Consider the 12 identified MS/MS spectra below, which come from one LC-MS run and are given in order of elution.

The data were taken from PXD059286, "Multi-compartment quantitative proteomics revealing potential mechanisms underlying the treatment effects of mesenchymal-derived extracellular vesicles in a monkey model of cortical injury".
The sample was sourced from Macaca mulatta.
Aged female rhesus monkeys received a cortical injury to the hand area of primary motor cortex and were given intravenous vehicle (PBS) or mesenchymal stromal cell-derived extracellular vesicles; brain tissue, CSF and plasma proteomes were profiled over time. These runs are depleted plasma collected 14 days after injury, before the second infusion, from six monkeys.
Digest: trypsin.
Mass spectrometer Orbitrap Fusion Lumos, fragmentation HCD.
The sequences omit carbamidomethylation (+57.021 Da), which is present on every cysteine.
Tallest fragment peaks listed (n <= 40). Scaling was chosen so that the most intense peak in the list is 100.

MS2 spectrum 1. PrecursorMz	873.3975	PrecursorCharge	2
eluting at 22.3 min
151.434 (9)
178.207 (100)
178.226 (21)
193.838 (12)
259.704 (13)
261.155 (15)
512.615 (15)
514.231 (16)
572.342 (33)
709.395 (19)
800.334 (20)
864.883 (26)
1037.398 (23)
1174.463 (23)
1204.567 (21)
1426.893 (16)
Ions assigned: 261.155 (y2 +NK); 572.342 (y5 +PTL); 709.395 (y6 +H); 1204.567 (y10); 1037.398 (b9); 1174.463 (b10 +H); 800.334 (b14^2); 864.883 (prec-NH3^2)
ID: TDTSHHDQDHPTLNK [probable, 90%]
Calculated monoisotopic mass: 1744.7765 Da
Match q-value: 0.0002
Residues whose order the peaks leave open: T1-H5, H6-D9, P11-L13

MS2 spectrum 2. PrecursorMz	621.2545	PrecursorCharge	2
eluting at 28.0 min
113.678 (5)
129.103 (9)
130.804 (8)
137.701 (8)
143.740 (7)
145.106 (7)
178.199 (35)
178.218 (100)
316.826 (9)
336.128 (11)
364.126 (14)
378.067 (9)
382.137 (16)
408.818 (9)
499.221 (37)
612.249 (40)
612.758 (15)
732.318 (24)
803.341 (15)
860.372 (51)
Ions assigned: 732.318 (y5); 803.341 (y6 +A); 860.372 (y7 +G); 499.221 (y8^2 +H); 382.137 (b3 +EDH); 364.126 (b3-H2O); 612.249 (prec-H2O^2)
ID: EDHGAYFSCR [probable, 90%]
Calculated monoisotopic mass: 1240.4931 Da
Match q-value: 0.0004
Residues whose order the peaks leave open: E1-D2, Y6-R10

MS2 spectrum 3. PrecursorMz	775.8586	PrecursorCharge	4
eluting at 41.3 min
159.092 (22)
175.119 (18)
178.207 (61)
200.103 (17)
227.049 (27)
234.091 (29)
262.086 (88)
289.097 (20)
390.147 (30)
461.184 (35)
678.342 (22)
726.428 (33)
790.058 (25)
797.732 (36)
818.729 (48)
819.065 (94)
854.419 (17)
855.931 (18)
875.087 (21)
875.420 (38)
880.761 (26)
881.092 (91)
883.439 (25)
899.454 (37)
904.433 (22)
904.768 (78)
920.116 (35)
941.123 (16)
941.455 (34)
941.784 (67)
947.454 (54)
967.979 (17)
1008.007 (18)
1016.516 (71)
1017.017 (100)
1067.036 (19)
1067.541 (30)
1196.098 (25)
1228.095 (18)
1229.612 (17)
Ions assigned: 175.119 (y1 +R); 726.428 (y7); 1229.612 (y11); 855.931 (y15^2); 899.454 (y16^2 +S); 967.979 (y17^2 +H); 1016.516 (y18^2 +P); 1067.036 (y19^2 +T); 818.729 (y22^3 +SSM[Oxidation]); 880.761 (y23^3 +W); 904.433 (y24^3 +A); 262.086 (b2 +TC); 390.147 (b3 +Q); 461.184 (b4 +A); 1008.007 (y18-NH3^2); 234.091 (a2); 159.092 (imm W); 819.065 (y22^3 13C); 1017.017 (y18^2 13C); 1067.541 (y19^2 13C)
ID: TCQAWSSM[Oxidation]TPHSHSRTPENYPNGGLIR [probable, 90%]
Calculated monoisotopic mass: 3099.4039 Da
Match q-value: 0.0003
Residues whose order the peaks leave open: T1-C2, S6-M8, H13-T16, P17-Y20, P21-I26

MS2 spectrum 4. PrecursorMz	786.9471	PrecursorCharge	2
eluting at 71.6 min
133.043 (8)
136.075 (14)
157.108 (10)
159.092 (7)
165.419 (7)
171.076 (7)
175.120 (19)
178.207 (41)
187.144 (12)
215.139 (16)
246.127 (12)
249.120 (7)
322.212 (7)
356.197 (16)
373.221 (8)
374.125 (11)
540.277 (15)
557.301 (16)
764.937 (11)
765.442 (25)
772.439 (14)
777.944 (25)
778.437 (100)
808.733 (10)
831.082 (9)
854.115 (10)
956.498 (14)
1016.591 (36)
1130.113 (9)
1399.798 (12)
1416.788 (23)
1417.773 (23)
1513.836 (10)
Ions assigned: 175.120 (y1 +R); 373.221 (y3 +PT); 557.301 (y5 +PS); 1416.788 (y13); 1016.591 (b9); 157.108 (y1-H2O); 356.197 (y3-NH3); 540.277 (y5-NH3); 777.944 (prec-H2O^2); 778.437 (prec-NH3^2)
ID: RTFVLSALQPSPTR [probable, 90%]
Calculated monoisotopic mass: 1571.8784 Da
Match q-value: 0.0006
Residues whose order the peaks leave open: T2-Q9, P10-S11, P12-T13

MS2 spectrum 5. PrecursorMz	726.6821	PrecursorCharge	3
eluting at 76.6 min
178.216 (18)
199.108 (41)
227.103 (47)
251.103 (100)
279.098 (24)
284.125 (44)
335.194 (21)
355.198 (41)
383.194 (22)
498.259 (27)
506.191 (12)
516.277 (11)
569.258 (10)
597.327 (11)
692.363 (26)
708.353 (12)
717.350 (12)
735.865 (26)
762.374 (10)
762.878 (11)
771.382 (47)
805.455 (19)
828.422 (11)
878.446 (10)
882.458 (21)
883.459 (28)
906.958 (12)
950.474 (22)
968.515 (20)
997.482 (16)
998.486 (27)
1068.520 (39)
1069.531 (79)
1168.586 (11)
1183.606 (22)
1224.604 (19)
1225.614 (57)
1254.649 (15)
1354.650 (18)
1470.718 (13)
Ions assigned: 692.363 (y6); 805.455 (y7 +L); 968.515 (y8 +Y); 1183.606 (y10 +NT); 1254.649 (y11 +A); 1470.718 (y13 +SE); 735.865 (y13^2); 771.382 (y14^2 +A); 878.446 (y16^2 +TI); 906.958 (y17^2 +G); 950.474 (y18^2 +S); 279.098 (b2 +DY); 762.374 (y14-H2O^2); 506.191 (b5-H2O); 251.103 (a2); 762.878 (y14-H2O^2 13C)
ID: DYSGTIASEANTYLNSKSTR [confident, 99%]
Calculated monoisotopic mass: 2177.0237 Da
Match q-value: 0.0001
Residues whose order the peaks leave open: D1-Y2, T5-I6, S8-E9, N11-T12, N15-R20

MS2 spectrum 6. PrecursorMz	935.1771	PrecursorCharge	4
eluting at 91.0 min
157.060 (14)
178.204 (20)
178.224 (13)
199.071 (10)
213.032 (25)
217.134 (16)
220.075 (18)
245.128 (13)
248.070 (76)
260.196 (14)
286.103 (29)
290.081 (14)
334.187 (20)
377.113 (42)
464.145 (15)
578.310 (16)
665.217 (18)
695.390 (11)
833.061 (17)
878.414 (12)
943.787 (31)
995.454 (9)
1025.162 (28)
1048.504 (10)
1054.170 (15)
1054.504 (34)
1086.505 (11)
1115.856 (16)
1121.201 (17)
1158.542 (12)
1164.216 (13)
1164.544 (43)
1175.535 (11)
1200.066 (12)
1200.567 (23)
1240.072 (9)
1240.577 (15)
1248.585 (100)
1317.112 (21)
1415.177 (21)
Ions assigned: 260.196 (y2 +LK); 695.390 (y12^2); 1200.066 (y21^2); 1248.585 (y22^2 +P); 1317.112 (y23^2 +H); 878.414 (y23^3); 1415.177 (y25^2 +PV); 943.787 (y25^3); 1025.162 (y27^3 +PF); 1054.170 (y28^3 +S); 1121.201 (y30^3 +SN); 1164.216 (y31^3 +E); 248.070 (b2 +SC); 377.113 (b3 +E); 464.145 (b4 +S); 665.217 (b6 +NS); 1240.072 (y22-NH3^2); 220.075 (a2); 217.134 (int. PF-CO); 245.128 (int. PF); 290.081 (int. CE); 334.187 (int. PVH); 578.310 (int. PFPVH); 1054.504 (y28^3 13C); 1164.544 (y31^3 13C); 1200.567 (y21^2 13C); 1240.577 (y22-NH3^2 13C)
ID: SCESNSPFPVHPGTAECCTTEGLERKLCMAALK [probable, 90%]
Calculated monoisotopic mass: 3736.6776 Da
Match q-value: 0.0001
Residues whose order the peaks leave open: S1-C2, P7-F8, P9-V10, G13-E21, G22-A31, L32-K33

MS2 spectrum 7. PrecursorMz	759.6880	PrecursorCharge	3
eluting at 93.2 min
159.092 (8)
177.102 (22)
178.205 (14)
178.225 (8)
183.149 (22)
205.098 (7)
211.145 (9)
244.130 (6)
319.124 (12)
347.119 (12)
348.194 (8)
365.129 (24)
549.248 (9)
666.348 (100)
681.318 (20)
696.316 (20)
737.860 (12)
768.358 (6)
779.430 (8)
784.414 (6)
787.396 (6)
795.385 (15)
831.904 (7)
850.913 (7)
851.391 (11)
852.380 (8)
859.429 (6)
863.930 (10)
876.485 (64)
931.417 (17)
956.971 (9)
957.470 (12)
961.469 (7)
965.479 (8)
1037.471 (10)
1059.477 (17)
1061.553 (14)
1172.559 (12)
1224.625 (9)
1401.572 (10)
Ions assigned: 666.348 (y6); 779.430 (y7 +L); 876.485 (y8 +P); 1224.625 (y11 +YGQ); 863.930 (y15^2); 956.971 (y16^2 +W); 205.098 (b2 +GF); 365.129 (b3 +C); 1401.572 (b11); 347.119 (b3-H2O); 177.102 (a2); 183.149 (int. PL-CO); 211.145 (int. PL); 244.130 (int. DK); 159.092 (imm W); 957.470 (y16^2 13C)
ID: GFCWCVDKYGQPLPGYTTK [probable, 90%]
Calculated monoisotopic mass: 2276.0394 Da
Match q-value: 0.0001
Residues whose order the peaks leave open: G1-F2, C5-K8, Y9-Q11, P14-K19
Likely co-fragmented peptide: ALYLQYTDETFR (2+), giving 348.194 (b3); 768.358 (y6); 931.417 (y7); 1059.477 (y8); 1172.559 (y9)

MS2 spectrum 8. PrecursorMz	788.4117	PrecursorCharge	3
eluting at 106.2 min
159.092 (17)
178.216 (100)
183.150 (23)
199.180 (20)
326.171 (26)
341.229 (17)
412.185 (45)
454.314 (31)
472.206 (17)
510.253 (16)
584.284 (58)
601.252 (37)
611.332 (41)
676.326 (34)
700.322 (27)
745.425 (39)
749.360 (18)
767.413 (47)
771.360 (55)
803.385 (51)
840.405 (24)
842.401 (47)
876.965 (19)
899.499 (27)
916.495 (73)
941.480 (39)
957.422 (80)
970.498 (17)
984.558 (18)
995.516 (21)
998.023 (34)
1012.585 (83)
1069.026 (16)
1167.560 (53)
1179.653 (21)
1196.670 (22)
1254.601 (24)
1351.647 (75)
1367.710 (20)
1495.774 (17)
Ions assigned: 472.206 (y3 +CHR); 601.252 (y4 +E); 700.322 (y5 +V); 771.360 (y6 +A); 842.401 (y7 +A); 957.422 (y8 +D); 1167.560 (y10 +PL); 584.284 (y10^2); 1254.601 (y11 +S); 1351.647 (y12 +P); 676.326 (y12^2); 1069.026 (y19^2); 745.425 (b6); 899.499 (b8 +PG); 1012.585 (b9 +I); 1196.670 (b11 +PS); 1179.653 (b11-NH3); 199.180 (a2); 326.171 (int. PLD); 510.253 (int. PSPLD)
ID: LLQDKFPGIPSPLDAAVECHR [confident, 99%]
Calculated monoisotopic mass: 2362.2104 Da
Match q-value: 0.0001
Residues whose order the peaks leave open: Q3-F6, P7-G8, P12-L13, C19-R21

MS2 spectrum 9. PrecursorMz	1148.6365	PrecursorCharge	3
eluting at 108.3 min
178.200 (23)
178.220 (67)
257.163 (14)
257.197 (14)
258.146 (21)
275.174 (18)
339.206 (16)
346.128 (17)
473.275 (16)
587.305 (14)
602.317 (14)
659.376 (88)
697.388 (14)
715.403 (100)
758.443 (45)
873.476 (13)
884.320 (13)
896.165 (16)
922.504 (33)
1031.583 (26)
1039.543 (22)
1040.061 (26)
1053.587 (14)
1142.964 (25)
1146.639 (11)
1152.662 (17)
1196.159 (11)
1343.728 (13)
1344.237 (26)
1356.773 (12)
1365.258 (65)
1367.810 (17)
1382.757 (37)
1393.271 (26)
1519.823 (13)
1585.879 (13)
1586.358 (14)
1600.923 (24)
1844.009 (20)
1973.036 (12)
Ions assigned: 275.174 (y2 +QK); 659.376 (y6); 758.443 (y7 +V); 873.476 (y8 +D); 1382.757 (y13); 1519.823 (y14 +H); 1844.009 (y17 +PNL); 922.504 (y17^2); 1039.543 (y19^2 +PH); 1146.639 (y21^2 +TL); 1196.159 (y22^2 +V); 1365.258 (y25^2 +PQL); 257.197 (b2 +KK); 473.275 (b4 +TD); 602.317 (b5 +E); 715.403 (b6 +L); 1053.587 (b9 +PQL); 1152.662 (b10 +V); 1600.923 (b14); 1031.583 (b18^2); 1343.728 (b24^2); 1393.271 (b25^2 +V); 257.163 (y2-H2O); 258.146 (y2-NH3); 697.388 (b6-H2O); 1142.964 (prec-NH3^3); 339.206 (int. LPQ); 346.128 (int. TDE); 1344.237 (b24^2 13C)
ID: KKTDELPQLVTLPHPNLHGPEILDVPSTVQK [probable, 90%]
Calculated monoisotopic mass: 3442.8824 Da
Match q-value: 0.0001
Residues whose order the peaks leave open: T3-D4, P7-L9, T11-L12, P13-H14, P15-L17, G19-L23, P26-V29, Q30-K31

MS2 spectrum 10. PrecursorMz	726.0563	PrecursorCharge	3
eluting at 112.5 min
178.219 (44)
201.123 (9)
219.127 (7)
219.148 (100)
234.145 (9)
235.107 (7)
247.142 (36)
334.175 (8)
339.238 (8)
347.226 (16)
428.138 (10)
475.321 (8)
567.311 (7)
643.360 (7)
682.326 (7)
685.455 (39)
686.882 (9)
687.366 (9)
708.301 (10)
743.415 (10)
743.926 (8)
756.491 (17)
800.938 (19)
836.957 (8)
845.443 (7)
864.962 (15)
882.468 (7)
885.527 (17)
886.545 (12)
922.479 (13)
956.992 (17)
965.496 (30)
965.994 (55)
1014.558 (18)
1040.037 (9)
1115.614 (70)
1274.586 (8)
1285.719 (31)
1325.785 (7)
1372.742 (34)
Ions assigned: 234.145 (y2 +SK); 347.226 (y3 +L); 475.321 (y4 +K); 685.455 (y6 +PL); 756.491 (y7 +A); 885.527 (y8 +E); 1014.558 (y9 +E); 1115.614 (y10 +T); 1285.719 (y12 +GI); 643.360 (y12^2); 1372.742 (y13 +S); 686.882 (y13^2); 743.415 (y14^2 +L); 800.938 (y15^2 +D); 864.962 (y17^2 +GA); 965.496 (y19^2 +SN); 247.142 (b2 +VF); 334.175 (b3 +S); 956.992 (y19-NH3^2); 1274.586 (b13-NH3); 219.148 (a2); 201.123 (int. LS); 235.107 (int. FS); 339.238 (int. PLK); 965.994 (y19^2 13C)
ID: VFSNGADLSGITEEAPLKLSK [confident, 99%]
Calculated monoisotopic mass: 2175.1423 Da
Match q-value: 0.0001
Residues whose order the peaks leave open: V1-F2, G5-A6, G10-I11, P16-L17, S20-K21

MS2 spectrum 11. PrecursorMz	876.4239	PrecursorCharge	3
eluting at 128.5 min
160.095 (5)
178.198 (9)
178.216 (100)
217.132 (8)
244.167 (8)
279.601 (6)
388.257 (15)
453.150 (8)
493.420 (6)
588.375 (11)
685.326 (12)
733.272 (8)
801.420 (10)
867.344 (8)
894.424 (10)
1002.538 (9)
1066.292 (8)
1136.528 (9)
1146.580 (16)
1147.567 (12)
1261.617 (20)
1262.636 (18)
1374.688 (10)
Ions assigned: 388.257 (y3 +LQK); 244.167 (y4^2 +V); 588.375 (y5 +T); 1002.538 (y9); 1146.580 (y11 +GS); 1261.617 (y12 +D); 1374.688 (y13 +I); 801.420 (b7); 685.326 (b6-NH3)
ID: ANQQFLVYCEIDGSGNGWTVLQK [probable, 90%]
Calculated monoisotopic mass: 2626.2486 Da
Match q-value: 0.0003
Residues whose order the peaks leave open: A1-V7, Y8-E10, G13-S14, G15-W18, L21-K23

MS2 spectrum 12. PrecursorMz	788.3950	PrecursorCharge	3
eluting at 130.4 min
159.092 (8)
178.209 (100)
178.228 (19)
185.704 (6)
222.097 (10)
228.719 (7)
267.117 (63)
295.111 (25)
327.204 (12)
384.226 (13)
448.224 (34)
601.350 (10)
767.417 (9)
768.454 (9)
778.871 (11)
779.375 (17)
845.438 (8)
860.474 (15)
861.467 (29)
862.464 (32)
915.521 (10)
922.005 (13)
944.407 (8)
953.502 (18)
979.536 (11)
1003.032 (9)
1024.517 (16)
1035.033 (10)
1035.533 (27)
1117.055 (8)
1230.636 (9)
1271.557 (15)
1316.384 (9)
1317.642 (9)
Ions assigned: 448.224 (y4); 979.536 (y9); 767.417 (y14^2); 953.502 (y18^2); 1035.033 (y19^2 +Y); 295.111 (b2 +MY); 1271.557 (b11); 1035.533 (b19^2); 327.204 (y3-CH4SO); 384.226 (y4-CH4SO); 1003.032 (y19-CH4SO^2); 267.117 (a2)
ID: MYYSAVDPTKDIFTGLIGPM[Oxidation]K [probable, 90%]
Calculated monoisotopic mass: 2362.1589 Da
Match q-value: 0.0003
Residues whose order the peaks leave open: M1-Y2, S4-D7, P8-D11, F13-I17, G18-P19, M20-K21